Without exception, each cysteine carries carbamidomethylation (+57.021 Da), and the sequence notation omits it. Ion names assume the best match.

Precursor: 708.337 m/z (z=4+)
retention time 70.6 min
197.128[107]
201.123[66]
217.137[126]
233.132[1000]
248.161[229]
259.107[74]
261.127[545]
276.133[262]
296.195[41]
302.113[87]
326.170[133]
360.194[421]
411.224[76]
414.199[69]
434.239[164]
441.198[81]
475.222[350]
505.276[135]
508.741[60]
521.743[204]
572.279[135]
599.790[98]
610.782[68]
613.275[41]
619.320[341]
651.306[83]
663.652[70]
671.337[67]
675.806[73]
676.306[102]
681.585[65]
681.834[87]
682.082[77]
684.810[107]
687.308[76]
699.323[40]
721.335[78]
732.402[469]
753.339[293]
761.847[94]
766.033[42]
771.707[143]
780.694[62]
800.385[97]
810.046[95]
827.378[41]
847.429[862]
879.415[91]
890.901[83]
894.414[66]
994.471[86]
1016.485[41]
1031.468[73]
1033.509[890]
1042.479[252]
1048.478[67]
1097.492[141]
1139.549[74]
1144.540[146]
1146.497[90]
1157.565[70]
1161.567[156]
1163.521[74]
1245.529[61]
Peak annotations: no ion series assigned
Sequences that fit: unidentified

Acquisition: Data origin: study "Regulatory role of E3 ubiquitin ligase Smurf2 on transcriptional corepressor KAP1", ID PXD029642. Sample organism: Homo sapiens. Sample details: strain: HEK293T; material: cells; genotype: FLAG-KAP1 overexpression. Enzyme: trypsin. The mass spectrometer used was Q Exactive, with HCD as the fragmentation method.